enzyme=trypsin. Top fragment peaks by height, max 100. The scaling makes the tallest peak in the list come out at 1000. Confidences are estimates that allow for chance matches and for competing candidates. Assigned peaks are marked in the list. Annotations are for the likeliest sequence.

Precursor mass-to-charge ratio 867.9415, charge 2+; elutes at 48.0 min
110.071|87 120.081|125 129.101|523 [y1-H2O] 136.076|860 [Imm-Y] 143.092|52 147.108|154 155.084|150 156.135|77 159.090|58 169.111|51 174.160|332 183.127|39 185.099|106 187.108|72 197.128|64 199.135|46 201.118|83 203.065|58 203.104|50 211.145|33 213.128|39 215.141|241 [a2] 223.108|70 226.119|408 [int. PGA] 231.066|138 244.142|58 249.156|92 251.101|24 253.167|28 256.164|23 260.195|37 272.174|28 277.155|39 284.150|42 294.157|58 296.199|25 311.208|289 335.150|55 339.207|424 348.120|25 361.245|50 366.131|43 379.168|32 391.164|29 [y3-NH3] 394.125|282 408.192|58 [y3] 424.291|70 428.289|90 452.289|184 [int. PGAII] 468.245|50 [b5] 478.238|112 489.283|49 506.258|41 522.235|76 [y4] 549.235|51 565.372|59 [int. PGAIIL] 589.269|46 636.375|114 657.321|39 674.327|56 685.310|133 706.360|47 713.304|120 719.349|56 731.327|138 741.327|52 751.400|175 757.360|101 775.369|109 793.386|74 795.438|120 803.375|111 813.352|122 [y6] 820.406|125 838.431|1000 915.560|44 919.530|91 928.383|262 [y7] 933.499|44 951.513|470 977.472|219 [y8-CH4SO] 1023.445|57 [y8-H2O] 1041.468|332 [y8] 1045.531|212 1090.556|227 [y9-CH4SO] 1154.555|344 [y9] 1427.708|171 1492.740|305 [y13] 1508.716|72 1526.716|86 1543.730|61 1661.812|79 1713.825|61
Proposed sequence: EIPGAIILDQYNNM(+15.99)K - 0.98
PTMs: oxidation on M14 | Formula: C76H123N19O25S | Theoretical neutral mass: 1733.8658 Da | Matched intensity: 35% | Cleavages seen: 8 of 14 | Measured neutral mass: 1733.868 Da | Order taken from the database: E1-I2, P3-A5, Q10-Y11, N13-K15